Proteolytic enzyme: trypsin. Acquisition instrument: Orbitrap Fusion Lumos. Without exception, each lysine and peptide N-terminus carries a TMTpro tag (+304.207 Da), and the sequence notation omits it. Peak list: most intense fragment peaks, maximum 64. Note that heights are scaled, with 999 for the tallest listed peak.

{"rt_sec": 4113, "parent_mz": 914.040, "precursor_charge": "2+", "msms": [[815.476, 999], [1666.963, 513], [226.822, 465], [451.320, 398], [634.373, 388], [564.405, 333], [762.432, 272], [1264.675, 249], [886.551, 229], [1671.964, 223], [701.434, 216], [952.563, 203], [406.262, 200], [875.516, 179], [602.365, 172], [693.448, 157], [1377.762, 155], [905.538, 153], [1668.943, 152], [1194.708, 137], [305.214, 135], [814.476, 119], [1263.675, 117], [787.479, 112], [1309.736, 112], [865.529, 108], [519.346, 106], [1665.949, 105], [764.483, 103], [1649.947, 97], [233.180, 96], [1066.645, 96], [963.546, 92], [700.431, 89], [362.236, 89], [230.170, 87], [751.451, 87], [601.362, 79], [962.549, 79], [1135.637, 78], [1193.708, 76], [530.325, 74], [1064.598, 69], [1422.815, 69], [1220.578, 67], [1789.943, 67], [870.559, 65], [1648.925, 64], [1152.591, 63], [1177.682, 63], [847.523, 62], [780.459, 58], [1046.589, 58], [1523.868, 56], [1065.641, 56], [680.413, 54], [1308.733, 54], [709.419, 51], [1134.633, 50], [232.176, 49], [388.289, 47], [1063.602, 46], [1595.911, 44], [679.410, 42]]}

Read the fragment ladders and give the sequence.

The precursor's neutral mass is 1826.065 Da, given m/z 914.040 and charge 2+.

y ladder, read from the C-terminal end, beginning with water plus a proton (19.018):
y1 451.320: +432.302 = K(+304.21)
y2 564.405: +113.085 = L/I
y3 693.448: +129.043 = E
y4 764.483: +71.035 = A
y5 865.529: +101.046 = T
y6 952.563: +87.034 = S
y7 1065.641: +113.078 = L/I
y8 1193.708: +128.067 = Q
y9 1308.733: +115.025 = D
Final y -> MH+: 518.34 = perhaps L/I + T, after taking off the terminal +304.21 (order unknown)

From the N-terminus, the b series, with one proton (1.007) as its origin:
b1 406.262: +405.255 = T with the terminal +304.21
b2 519.346: +113.084 = L/I
b3 634.373: +115.027 = D
b4 762.432: +128.059 = Q
b5 875.516: +113.084 = L/I
b6 962.549: +87.033 = S
b7 1063.602: +101.053 = T
b8 1134.633: +71.031 = A
b9 1263.675: +129.042 = E
The last b ion falls 545.39 short of MH+ minus water, which corresponds to perhaps K(+304.21) + L/I (order unknown)

The match is TIDQLSTAELK (calculated mass 1826.065 Da). The ladders do not distinguish L from I.

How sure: 99%
Fragment assignments: 305.214 -> cleaved tag; 406.262 -> b1; 451.320 -> y1; 519.346 -> b2; 564.405 -> y2; 634.373 -> b3; 693.448 -> y3; 762.432 -> b4; 764.483 -> y4; 847.523 -> y5-H2O; 865.529 -> y5; 875.516 -> b5; 952.563 -> y6; 962.549 -> b6; 963.546 -> b6 isotope; 1063.602 -> b7; 1065.641 -> y7; 1134.633 -> b8; 1193.708 -> y8; 1263.675 -> b9; 1308.733 -> y9